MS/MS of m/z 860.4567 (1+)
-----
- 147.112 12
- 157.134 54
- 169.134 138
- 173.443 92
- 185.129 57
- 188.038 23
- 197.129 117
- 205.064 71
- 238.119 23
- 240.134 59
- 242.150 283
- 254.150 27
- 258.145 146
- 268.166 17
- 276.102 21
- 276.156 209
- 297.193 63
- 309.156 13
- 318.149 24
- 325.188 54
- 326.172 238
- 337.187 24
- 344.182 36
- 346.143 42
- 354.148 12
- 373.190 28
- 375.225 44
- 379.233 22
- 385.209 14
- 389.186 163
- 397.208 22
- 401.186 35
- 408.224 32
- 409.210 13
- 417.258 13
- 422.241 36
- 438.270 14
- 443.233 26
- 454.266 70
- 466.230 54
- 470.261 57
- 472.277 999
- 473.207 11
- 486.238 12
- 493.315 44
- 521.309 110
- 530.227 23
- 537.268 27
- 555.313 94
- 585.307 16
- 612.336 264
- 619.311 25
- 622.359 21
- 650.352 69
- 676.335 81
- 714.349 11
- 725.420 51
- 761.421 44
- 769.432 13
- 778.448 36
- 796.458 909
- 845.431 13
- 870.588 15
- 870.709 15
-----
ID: AIGM(+15.99)PVEK
Confidence in the match: very strong
Modified residues: oxidation on M4; Cleavages seen: 6 of 7; Source protein: Major facilitator superfamily domain-containing protein 10 (MFSD10, Q14728); Residues the ladder does not order: A1-I2
Ions assigned:
  147.112 y1
  157.134 a2
  185.129 b2
  242.150 b3
  258.145 y2-H2O
  276.156 y2
  318.149 internal-IGM(+15.99)
  325.188 b4-CH4SO
  326.172 internal-PVE
  375.225 y3
  389.186 b4
  401.186 internal-GM(+15.99)PV
  422.241 b5-CH4SO
  454.266 y4-H2O
  472.277 y4
  473.207 internal-M(+15.99)PVE
  486.238 b5
  521.309 b6-CH4SO
  555.313 y5-CH4SO
  585.307 b6
  612.336 y6-CH4SO
  619.311 y5
  650.352 b7-CH4SO
  676.335 y6
  714.349 b7
  725.420 y7-CH4SO
  796.458 parent-CH4SO

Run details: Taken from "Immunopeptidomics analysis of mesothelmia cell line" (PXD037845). The sample comes from Homo sapiens. Prep note: protease digestion skipped. The measurements were made on Orbitrap Fusion.